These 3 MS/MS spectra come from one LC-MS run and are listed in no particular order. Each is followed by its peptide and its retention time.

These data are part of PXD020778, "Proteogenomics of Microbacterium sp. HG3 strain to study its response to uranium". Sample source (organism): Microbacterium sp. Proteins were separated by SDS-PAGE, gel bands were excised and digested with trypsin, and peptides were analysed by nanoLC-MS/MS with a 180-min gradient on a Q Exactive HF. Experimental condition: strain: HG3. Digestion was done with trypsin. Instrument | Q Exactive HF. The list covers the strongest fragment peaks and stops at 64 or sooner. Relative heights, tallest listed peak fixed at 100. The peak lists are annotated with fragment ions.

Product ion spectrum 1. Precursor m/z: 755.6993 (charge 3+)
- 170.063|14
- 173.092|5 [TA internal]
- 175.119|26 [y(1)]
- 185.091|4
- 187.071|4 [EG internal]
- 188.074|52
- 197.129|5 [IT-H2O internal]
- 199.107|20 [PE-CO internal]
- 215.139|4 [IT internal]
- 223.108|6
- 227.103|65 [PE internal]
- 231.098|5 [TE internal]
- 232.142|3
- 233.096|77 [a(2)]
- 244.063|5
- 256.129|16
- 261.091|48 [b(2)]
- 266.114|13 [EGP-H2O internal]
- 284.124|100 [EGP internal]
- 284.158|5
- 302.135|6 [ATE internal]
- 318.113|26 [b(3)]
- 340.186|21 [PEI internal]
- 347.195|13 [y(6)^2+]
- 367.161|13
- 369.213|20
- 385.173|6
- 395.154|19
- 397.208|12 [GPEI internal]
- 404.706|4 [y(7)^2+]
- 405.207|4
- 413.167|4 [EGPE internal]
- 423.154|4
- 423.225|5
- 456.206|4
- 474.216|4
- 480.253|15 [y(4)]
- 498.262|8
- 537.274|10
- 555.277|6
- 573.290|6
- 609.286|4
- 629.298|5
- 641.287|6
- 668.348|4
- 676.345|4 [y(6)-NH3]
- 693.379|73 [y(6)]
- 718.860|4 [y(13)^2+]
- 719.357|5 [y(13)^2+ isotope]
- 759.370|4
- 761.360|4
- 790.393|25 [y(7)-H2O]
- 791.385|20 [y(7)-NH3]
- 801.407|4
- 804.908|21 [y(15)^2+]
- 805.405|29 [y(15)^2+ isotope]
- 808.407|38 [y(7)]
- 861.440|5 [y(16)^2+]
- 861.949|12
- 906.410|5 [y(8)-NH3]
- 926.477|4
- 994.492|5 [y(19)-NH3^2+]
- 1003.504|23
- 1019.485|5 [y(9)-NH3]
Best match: MEGPEITATEAVLDN(deam)GRFGTR
Chance of being right: 99%
tR = 73.2 min

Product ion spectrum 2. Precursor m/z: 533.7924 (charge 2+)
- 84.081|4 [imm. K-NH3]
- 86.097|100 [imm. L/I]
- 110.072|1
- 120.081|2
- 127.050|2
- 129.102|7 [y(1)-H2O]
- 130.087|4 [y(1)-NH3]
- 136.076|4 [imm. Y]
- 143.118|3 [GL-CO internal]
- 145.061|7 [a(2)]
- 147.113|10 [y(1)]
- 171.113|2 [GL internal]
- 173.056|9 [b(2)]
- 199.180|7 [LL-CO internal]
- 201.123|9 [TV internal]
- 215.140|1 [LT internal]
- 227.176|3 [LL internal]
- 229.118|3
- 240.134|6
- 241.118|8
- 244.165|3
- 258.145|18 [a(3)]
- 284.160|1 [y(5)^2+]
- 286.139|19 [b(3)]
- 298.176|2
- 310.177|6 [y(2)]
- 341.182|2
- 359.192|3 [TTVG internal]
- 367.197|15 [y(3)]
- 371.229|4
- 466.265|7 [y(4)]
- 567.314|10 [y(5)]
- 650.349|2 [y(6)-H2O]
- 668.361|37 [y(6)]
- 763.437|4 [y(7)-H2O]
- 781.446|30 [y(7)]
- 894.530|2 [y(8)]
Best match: N(deam)GLLTTVGYK
Chance of being right: 98%
tR = 68.0 min

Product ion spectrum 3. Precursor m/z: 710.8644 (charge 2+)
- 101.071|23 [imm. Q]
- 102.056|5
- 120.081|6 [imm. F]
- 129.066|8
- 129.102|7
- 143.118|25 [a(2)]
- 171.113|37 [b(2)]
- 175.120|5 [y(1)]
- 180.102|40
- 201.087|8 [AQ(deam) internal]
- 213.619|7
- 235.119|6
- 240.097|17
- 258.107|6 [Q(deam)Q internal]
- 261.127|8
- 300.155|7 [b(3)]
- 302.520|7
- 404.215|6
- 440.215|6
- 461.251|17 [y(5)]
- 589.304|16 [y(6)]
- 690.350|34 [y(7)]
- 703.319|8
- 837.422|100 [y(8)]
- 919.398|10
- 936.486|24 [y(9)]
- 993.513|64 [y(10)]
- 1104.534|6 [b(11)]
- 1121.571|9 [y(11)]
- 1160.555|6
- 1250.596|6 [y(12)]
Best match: VAQ(deam)QGVFTQGSAAR
Chance of being right: 98%
tR = 26.3 min